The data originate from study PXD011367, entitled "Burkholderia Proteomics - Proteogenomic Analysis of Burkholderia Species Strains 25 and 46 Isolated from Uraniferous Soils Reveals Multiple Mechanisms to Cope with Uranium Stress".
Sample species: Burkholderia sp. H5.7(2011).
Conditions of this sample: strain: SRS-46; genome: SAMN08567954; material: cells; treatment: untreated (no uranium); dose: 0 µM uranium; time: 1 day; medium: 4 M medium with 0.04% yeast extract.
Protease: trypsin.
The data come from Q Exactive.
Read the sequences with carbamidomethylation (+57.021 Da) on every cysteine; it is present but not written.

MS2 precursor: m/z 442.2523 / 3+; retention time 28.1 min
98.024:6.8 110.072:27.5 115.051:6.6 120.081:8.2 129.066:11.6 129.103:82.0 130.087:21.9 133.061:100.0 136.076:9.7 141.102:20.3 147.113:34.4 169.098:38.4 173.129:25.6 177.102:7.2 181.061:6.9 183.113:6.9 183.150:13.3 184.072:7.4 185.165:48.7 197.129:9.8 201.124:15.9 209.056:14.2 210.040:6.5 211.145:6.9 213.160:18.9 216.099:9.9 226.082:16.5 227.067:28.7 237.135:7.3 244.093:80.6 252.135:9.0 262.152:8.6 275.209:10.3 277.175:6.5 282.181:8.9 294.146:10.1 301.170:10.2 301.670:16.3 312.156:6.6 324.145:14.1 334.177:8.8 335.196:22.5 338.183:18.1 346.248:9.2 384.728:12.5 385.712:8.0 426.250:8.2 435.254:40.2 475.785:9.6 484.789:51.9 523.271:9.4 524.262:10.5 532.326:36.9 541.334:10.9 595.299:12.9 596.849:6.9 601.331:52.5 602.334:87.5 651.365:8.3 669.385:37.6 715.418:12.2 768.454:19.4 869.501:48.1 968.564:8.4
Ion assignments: 147.113 (y1 +K), 275.209 (y2 +K), 346.248 (y3 +A), 532.326 (y4 +W), 669.385 (y5 +H), 335.196 (y5++), 768.454 (y6 +V), 384.728 (y6++), 869.501 (y7 +T), 435.254 (y7++), 968.564 (y8 +V), 484.789 (y8++), 541.334 (y9++ +I), 244.093 (b2 +DQ), 129.103 (y1-H2O), 130.087 (y1-NH3), 426.250 (y7-H2O++), 475.785 (y8-H2O++), 596.849 (y10-NH3++), 226.082 (b2-H2O), 227.067 (b2-NH3), 216.099 (a2), 173.129 (int. VT-CO), 183.113 (int. VT-H2O), 185.165 (int. IV-CO), 201.124 (int. VT), 213.160 (int. IV), 237.135 (int. VH), 324.145 (int. HW), 338.183 (int. TVH), 524.262 (int. TVHW), 110.072 (immonium H)
Sequence: DQIVTVHWAKK
Confidence: 0.99
Not ruled out: none in contention
Mods: none | Mass error: +3.9 ppm | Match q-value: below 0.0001 | Source protein: Uncharacterized protein (WJ33_11575, A0A103QKF4) | Residues: 90-100 | Stretches of unproven order: D1-Q2